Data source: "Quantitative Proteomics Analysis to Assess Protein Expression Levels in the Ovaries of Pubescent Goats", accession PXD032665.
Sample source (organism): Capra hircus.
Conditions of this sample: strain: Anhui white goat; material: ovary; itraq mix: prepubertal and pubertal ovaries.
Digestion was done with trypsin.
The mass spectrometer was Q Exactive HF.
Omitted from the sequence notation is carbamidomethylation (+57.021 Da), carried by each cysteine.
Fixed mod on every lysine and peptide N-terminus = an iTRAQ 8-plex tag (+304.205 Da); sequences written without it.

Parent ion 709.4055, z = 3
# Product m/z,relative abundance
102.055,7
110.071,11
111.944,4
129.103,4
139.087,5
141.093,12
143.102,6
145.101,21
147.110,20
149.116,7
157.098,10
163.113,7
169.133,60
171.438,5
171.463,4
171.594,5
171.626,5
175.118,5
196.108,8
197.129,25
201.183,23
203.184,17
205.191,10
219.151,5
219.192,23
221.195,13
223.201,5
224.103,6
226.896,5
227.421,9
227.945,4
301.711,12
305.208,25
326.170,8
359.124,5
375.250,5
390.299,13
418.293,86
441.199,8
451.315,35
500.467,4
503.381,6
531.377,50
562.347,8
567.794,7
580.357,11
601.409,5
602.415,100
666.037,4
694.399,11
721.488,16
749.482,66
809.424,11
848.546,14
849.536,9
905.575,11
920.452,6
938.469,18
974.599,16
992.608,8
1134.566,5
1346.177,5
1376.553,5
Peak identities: y1+ (451.315); y2+ (580.357); y3+ (694.399); y4+ (809.424); y5+ (938.469); y7++ (567.794); b1+ (418.293); b2+ (531.377); b3+ (602.415); b4+ (749.482); b5+ (848.546); b6+ (905.575); b7+ (992.608); y2-H2O+ (562.347); y5-H2O+ (920.452); b7-H2O+ (974.599); a1+ (390.299); a2+ (503.381); a4+ (721.488); VG-CO internal (129.103); VG internal (157.098); PV-CO internal (169.133); PV internal (197.129); PVE internal (326.170); imm. E (102.055); tag ion (305.208)
Suggested sequence: IIAFVGSPVEDNEK 99%
PTMs: only the fixed ones; Chemical formula: C82[13C]14H156N22[15N]2O29; Mass error: +3.1 ppm; Bond coverage: 12 of 13; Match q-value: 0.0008; Observed mass: 2125.195 Da